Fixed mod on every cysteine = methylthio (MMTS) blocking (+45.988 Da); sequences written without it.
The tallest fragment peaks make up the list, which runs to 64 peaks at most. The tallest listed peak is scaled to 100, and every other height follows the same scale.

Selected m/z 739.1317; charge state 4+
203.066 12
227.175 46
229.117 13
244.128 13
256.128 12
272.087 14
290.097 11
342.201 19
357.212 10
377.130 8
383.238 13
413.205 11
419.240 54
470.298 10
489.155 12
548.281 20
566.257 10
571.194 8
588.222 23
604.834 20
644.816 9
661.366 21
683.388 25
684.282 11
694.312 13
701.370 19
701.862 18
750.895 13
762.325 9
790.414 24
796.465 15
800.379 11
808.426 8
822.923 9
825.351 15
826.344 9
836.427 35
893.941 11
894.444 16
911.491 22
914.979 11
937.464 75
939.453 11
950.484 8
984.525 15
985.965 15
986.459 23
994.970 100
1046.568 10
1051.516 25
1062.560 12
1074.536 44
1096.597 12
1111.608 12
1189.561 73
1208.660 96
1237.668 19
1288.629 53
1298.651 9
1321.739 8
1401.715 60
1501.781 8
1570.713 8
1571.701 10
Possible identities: {"SSDSASNITAQDVLDKIPSLDLSNVHVK": "fairly confident"}
Modified residues: none
Intensity explained: 23%
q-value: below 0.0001
Taxon: Saccharomyces cerevisiae
Fragment ions:
  272.09 b3-H2O
  290.10 b3
  342.20 internal LDL
  357.21 internal LDK
  377.13 b4
  383.24 y3
  413.21 internal PSLD
  470.30 internal LDKI
  604.83 y11++
  683.39 y6
  762.33 b8
  796.47 y7
  911.49 y8
  1096.60 y20++
  1111.61 y10
  1208.66 y11
  1321.74 y12

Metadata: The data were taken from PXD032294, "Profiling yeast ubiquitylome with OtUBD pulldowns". Sample origin: Saccharomyces cerevisiae. Experimental condition: material: whole cell lysate, affinity pulldown eluate; medium: YPD; time: mid-exponential phase. Cleavage enzyme: trypsin. The mass spectrometer used for acquisition was Q Exactive.